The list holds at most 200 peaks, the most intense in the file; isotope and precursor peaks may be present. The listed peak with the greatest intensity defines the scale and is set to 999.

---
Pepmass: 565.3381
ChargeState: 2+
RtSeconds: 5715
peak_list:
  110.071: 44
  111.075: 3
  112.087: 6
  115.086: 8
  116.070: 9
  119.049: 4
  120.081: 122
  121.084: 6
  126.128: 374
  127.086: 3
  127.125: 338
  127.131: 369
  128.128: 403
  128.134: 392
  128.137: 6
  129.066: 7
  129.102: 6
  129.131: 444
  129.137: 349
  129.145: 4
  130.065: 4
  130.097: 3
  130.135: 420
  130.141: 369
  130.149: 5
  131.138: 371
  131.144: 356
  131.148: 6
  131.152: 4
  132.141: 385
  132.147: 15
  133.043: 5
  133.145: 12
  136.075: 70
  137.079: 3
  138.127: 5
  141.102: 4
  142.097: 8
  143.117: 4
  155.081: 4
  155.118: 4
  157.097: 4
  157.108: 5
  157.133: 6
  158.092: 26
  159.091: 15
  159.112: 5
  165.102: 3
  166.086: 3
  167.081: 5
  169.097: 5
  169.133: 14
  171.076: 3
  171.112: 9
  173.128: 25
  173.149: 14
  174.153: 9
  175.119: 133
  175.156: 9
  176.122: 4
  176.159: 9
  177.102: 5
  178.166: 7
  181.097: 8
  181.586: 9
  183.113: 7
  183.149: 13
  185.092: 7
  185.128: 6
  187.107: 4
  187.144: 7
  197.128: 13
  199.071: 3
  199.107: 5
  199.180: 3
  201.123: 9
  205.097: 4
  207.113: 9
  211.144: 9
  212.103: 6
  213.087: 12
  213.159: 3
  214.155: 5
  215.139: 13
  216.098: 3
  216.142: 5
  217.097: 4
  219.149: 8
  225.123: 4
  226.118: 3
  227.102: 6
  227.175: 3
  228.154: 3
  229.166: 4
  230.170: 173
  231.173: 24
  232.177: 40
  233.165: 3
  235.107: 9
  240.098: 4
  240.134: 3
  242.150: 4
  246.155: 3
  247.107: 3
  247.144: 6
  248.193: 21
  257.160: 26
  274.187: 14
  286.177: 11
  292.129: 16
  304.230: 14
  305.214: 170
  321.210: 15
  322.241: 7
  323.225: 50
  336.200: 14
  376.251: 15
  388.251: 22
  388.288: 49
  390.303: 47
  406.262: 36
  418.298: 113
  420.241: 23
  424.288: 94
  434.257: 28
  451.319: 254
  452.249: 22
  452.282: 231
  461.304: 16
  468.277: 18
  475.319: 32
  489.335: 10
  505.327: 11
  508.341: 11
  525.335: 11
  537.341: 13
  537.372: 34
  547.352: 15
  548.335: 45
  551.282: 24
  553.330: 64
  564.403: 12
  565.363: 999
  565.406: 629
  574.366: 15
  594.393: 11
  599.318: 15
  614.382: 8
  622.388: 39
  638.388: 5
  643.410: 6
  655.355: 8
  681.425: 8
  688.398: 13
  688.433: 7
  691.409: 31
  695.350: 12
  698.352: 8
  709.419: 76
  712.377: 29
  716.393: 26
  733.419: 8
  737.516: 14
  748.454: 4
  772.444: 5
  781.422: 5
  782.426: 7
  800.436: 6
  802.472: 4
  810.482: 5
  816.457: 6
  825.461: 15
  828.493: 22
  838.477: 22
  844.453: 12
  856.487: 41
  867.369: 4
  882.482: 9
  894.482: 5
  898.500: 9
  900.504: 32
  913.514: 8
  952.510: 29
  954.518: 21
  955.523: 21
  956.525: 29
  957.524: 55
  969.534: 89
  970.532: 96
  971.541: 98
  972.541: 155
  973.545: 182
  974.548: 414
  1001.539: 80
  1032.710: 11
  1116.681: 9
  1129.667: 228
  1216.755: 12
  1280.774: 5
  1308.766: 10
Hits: {"[TMTpro]-LGFSFVR": "75%", "[TMTpro]-IGFSFVR": "20%"}
I/L variants: identical fragment masses.
Observed mass: 1128.662 Da
Explained peaks, assuming the first: 175.119 is y1 | 274.187 is y2 | 655.355 is y5 | 712.377 is y6 | 418.298 is b1 | 475.319 is b2 | 622.388 is b3 | 709.419 is b4 | 856.487 is b5 | 157.108 is y1-H2O | 158.092 is y1-NH3 | 257.160 is y2-NH3 | 695.350 is y6-NH3 | 691.409 is b4-H2O | 838.477 is b5-H2O | 390.303 is a1 | 594.393 is a3 | 681.425 is a4 | 828.493 is a5 | 1129.667 is precursor | 112.087 is imm R-NH3 | 120.081 is imm F | 305.214 is cleaved tag | 126.128 is reporter | 127.125 is reporter | 127.131 is reporter | 128.128 is reporter | 128.134 is reporter | 128.137 is reporter | 129.131 is reporter | 129.137 is reporter | 129.145 is reporter | 130.135 is reporter | 130.141 is reporter | 130.149 is reporter | 131.138 is reporter | 131.144 is reporter | 131.148 is reporter | 131.152 is reporter | 132.141 is reporter | 132.147 is reporter | 133.145 is reporter | 121.084 is imm F isotope | 176.122 is y1 isotope

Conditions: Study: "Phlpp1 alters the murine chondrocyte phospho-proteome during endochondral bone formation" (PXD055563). Organism of origin: Mus musculus. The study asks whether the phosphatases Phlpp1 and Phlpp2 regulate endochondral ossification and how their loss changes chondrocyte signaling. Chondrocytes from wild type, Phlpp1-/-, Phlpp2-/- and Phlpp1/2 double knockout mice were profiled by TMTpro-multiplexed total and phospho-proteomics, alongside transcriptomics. Sample conditions: material: chondrocytes; extract: total protein (unenriched); fraction: 10. enzyme=trypsin. Tandem mass spectra were obtained on Orbitrap Fusion Lumos.